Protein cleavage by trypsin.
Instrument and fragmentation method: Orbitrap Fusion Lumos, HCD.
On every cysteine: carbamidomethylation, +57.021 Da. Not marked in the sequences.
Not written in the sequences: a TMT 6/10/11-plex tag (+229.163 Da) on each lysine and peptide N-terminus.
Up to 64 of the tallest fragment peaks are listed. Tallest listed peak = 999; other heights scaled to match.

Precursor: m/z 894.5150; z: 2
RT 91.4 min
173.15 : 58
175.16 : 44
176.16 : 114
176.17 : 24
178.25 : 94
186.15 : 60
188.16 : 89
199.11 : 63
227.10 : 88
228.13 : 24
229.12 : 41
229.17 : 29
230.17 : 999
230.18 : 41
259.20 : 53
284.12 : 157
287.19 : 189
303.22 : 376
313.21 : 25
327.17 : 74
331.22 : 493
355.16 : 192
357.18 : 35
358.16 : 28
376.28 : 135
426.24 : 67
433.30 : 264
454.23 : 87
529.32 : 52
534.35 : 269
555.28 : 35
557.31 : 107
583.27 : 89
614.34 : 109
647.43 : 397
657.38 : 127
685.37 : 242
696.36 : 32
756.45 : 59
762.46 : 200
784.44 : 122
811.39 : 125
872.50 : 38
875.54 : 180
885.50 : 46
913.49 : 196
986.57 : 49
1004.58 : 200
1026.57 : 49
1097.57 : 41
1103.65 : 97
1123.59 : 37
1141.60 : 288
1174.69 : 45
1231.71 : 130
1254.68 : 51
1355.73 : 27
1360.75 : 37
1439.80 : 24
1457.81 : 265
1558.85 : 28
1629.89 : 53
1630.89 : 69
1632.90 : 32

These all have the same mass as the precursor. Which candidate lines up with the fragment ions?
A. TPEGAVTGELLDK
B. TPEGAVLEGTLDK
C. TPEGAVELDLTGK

Choice C (TPEGAVELDLTGK). Matched b and y ions stand at 13 for A, 14 for B and 22 for C.

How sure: very high
Peak identities:
199.11 internal-PE-CO
227.10 internal-PE
228.13 internal-GAV
229.12 internal-VE
230.17 intact tag
284.12 internal-PEG
303.22 a1
331.22 b1
355.16 internal-PEGA
357.18 internal-EGAV
358.16 internal-ELD
376.28 y1
433.30 y2
454.23 internal-PEGAV
529.32 a3
534.35 y3
557.31 b3
583.27 internal-PEGAVE
614.34 b4
647.43 y4
657.38 a5
685.37 b5
756.45 a6
762.46 y5
784.44 b6
875.54 y6
913.49 b7
986.57 y7-H2O
1004.58 y7
1026.57 b8
1103.65 y8
1123.59 b9-H2O
1141.60 b9
1174.69 y9
1231.71 y10
1254.68 b10
1355.73 b11
1360.75 y11
1439.80 y12-H2O
1457.81 y12